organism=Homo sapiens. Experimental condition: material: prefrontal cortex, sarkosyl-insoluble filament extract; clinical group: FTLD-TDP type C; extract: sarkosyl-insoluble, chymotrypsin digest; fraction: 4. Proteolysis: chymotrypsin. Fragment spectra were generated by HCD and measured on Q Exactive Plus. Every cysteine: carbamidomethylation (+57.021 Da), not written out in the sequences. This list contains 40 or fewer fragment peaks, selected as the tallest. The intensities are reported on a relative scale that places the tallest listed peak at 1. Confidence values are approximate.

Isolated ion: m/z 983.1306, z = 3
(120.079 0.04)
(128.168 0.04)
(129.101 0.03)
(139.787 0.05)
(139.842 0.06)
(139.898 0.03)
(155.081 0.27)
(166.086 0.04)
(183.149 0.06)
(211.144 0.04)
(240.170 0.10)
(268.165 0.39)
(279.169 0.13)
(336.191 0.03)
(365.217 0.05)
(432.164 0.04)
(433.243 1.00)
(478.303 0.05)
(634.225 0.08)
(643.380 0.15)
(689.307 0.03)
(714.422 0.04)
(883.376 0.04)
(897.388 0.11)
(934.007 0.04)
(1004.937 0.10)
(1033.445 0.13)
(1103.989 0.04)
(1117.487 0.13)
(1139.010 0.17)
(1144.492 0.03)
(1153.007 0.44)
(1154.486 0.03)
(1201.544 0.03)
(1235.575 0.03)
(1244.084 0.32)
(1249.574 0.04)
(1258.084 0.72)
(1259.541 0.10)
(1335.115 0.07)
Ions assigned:
166.086	y1
279.169	y2
336.191	y3
433.243	y4
643.380	y6
714.422	y7
432.164	b3
634.225	b5
897.388	b16^2
1004.937	b18^2
1033.445	b19^2
1117.487	b21^2
1153.007	b22^2
1201.544	b23^2
1258.084	b24^2
1335.115	b26^2
1144.492	b22-NH3^2
1249.574	b24-NH3^2
155.081	internal GP
183.149	internal PL-CO
211.144	internal PL
268.165	internal LPG
365.217	internal PLPG
478.303	internal PLPGL
120.079	imm F
Proposed peptide: CRDSDESSSPRQTTSVSQGPAAPLPGLF (confidence 90%)
Explained intensity: 79%; Bonds covered: 12 of 27; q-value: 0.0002; Residues whose order the peaks leave open: C1-D3, S4-D5, E6-V16, S17-Q18, P20-A21